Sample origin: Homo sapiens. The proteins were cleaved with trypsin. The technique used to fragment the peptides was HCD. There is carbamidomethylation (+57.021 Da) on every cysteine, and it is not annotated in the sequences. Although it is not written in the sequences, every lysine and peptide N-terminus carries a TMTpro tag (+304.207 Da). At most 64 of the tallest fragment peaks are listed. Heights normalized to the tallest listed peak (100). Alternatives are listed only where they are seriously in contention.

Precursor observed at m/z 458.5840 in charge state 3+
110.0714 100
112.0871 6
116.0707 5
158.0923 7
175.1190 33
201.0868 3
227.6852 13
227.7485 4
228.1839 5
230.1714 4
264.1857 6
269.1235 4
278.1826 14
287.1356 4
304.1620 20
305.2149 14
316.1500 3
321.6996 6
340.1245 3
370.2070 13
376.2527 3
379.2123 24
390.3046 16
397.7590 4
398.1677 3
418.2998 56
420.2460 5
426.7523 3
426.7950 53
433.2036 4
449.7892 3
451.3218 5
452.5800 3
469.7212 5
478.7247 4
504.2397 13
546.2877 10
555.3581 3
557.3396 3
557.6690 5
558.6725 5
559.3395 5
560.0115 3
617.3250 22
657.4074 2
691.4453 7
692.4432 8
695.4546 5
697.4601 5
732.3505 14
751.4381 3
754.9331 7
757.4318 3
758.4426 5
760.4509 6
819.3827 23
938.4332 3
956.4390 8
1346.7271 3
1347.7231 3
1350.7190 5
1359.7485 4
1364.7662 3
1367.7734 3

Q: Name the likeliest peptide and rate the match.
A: IHSDLAEER (99%)

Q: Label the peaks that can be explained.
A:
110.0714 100 imm H
112.0871 6 imm R-NH3
116.0707 5 unassigned
158.0923 7 y1-NH3
175.1190 33 y1
201.0868 3 int AE
227.6852 13 unassigned
227.7485 4 unassigned
228.1839 5 unassigned
230.1714 4 unassigned
264.1857 6 unassigned
269.1235 4 unassigned
278.1826 14 b2++
287.1356 4 y2-NH3
304.1620 20 y2
305.2149 14 tag ion
316.1500 3 int SDL
321.6996 6 b3++
340.1245 3 int HSD
370.2070 13 b4-H2O++
376.2527 3 unassigned
379.2123 24 b4++
390.3046 16 a1
397.7590 4 unassigned
398.1677 3 unassigned
418.2998 56 b1
420.2460 5 unassigned
426.7523 3 b5-H2O++
426.7950 53 unassigned
433.2036 4 y3
449.7892 3 unassigned
451.3218 5 unassigned
452.5800 3 precursor-H2O+++
469.7212 5 y8-H2O++
478.7247 4 y8++
504.2397 13 y4
546.2877 10 unassigned
555.3581 3 b2
557.3396 3 unassigned
557.6690 5 unassigned
558.6725 5 unassigned
559.3395 5 unassigned
560.0115 3 unassigned
617.3250 22 y5
657.4074 2 unassigned
691.4453 7 unassigned
692.4432 8 unassigned
695.4546 5 unassigned
697.4601 5 unassigned
732.3505 14 y6
751.4381 3 unassigned
754.9331 7 unassigned
757.4318 3 unassigned
758.4426 5 unassigned
760.4509 6 unassigned
819.3827 23 y7
938.4332 3 y8-H2O
956.4390 8 y8
1346.7271 3 unassigned
1347.7231 3 unassigned
1350.7190 5 unassigned
1359.7485 4 unassigned
1364.7662 3 unassigned
1367.7734 3 unassigned

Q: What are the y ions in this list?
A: y1, y2, y3, y4, y5, y6, y7 and y8.

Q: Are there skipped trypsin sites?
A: None.